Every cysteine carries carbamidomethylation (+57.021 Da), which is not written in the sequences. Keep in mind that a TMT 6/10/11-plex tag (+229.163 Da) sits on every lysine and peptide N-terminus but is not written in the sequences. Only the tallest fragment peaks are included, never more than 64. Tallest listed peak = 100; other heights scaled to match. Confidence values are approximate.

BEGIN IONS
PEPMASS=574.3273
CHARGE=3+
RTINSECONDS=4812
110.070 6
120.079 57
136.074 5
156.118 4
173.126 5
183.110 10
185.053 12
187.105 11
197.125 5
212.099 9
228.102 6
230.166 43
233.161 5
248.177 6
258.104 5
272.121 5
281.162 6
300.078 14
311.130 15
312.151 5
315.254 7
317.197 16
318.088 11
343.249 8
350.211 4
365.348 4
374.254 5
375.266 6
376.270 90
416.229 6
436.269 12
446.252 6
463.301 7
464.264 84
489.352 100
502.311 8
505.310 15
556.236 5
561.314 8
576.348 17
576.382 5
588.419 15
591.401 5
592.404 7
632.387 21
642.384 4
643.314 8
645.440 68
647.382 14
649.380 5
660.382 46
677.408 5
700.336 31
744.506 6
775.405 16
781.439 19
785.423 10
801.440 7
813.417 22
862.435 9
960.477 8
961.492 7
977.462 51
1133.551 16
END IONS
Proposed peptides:
1) SFPVN(+0.98)SDVGVLK - firm, 99%
Error: -12.3 ppm | Explained intensity: 66% | Backbone bonds with an ion: 11 of 11 | Taxon: Mus musculus
Assigned peaks:
120.079 → imm. F
197.125 → PV internal
230.166 → tag ion
272.121 → DVG internal
300.078 → N(+0.98)SD-H2O internal
312.151 → PVN(+0.98) internal
317.197 → b1
318.088 → N(+0.98)SD internal
376.270 → y1
436.269 → a2
446.252 → b2-H2O
464.264 → b2
489.352 → y2
561.314 → b3
588.419 → y3
632.387 → a4
645.440 → y4
660.382 → b4
744.506 → y5
775.405 → b5
862.435 → b6
977.462 → b7
1133.551 → b9

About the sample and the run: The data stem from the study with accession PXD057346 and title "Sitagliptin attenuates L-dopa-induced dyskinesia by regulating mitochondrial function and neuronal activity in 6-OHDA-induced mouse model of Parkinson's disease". The sample under study is from Mus musculus. Sample conditions: run type: fraction series; material: striatum; mixed conditions: vehicle + L-dopa and sitagliptin + L-dopa; fraction: fraction 01. Protease for the digest: trypsin. The peptide ions were fragmented by HCD; the mass spectrometer was Orbitrap Exploris 240.